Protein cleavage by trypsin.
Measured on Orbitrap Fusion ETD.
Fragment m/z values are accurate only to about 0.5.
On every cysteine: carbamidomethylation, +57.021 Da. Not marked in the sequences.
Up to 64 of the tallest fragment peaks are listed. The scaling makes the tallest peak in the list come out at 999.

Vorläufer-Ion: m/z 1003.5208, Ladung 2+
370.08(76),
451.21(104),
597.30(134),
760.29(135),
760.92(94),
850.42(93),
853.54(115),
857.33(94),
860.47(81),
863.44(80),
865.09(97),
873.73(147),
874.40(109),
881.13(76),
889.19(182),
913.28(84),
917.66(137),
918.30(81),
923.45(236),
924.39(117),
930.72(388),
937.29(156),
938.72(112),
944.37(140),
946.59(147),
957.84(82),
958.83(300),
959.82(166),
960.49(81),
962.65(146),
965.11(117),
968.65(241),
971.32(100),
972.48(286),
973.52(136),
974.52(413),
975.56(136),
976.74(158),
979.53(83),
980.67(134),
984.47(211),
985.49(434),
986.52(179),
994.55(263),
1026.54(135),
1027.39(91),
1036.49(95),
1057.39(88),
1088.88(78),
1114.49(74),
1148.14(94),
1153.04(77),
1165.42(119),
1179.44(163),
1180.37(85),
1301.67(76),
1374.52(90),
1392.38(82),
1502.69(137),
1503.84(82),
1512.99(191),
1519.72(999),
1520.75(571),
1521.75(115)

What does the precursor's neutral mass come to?
The m/z less the proton mass (1.00728), all multiplied by 2, is 2005.027 Da.

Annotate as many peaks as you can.
923.45 (y8), 1036.49 (y9 +I), 1165.42 (y10 +E), 1519.72 (y13 +PKE), 760.29 (y13^2), 853.54 (y15^2 +SV), 917.66 (y16^2 +Q), 930.72 (b17^2), 1502.69 (y13-17), 370.08 (b4-18), 994.55 (precursor-18^2), 924.39 (y8 13C), 1503.84 (y13-17 13C), 1520.75 (y13 13C)

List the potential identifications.
1. ATQSVPKEEISNNNPHLK (very strong, 99%)